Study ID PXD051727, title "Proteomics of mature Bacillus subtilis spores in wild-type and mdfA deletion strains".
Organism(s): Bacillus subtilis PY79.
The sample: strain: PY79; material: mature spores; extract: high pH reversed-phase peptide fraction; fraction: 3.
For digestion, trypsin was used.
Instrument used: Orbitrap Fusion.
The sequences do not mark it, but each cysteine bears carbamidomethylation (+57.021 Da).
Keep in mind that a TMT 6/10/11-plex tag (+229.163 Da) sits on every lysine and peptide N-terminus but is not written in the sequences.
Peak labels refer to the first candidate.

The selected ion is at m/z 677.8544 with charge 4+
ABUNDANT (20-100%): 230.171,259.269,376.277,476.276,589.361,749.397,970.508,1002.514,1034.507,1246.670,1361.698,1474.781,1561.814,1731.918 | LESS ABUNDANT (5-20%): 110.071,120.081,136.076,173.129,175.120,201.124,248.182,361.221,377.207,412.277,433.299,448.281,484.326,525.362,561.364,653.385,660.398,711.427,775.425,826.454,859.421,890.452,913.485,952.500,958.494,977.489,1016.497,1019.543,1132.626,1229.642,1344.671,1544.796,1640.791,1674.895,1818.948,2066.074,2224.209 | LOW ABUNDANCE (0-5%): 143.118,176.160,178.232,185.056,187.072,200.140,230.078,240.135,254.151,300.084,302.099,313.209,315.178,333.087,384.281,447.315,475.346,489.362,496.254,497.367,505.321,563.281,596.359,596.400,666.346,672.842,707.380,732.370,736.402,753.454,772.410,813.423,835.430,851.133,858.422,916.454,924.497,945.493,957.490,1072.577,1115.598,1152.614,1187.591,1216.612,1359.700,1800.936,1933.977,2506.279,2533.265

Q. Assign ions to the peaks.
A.
136.076,imm(Y)
173.129,int. LS-CO
175.120,y1
187.072,int. AD
201.124,int. LS
230.078,int. DN
230.171,intact tag
254.151,int. PGV
302.099,int. ADD
315.178,y3-H2O
377.207,b1
412.277,b2-CH4SO
448.281,a2
476.276,b2
496.254,y4
525.362,b3-CH4SO
561.364,a3
589.361,b3
596.400,b4-CH4SO
660.398,b4
672.842,y13-NH3^2
711.427,b5-CH4SO
732.370,y7-NH3
749.397,y7
772.410,y15-H2O^2
775.425,b5
826.454,b6-CH4SO
890.452,b6
913.485,b7-CH4SO
945.493,y9-NH3
958.494,y19-H2O^2
970.508,b8-CH4SO
977.489,b7
1002.514,y10-NH3
1016.497,b8-H2O
1019.543,y10
1034.507,b8
1115.598,y11-NH3
1132.626,y11
1216.612,b10-H2O
1229.642,y12-NH3
1246.670,y12
1344.671,y13-NH3
1361.698,y13
1474.781,y14
1544.796,y15-NH3
1561.814,y15
1674.895,y16
1731.918,y17
1800.936,y18-H2O
1818.948,y18
1933.977,y19

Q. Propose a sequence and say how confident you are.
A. M[Oxidation]VIADDSGLSIDNLGGRPGVYSAR (99%)

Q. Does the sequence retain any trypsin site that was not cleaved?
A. None.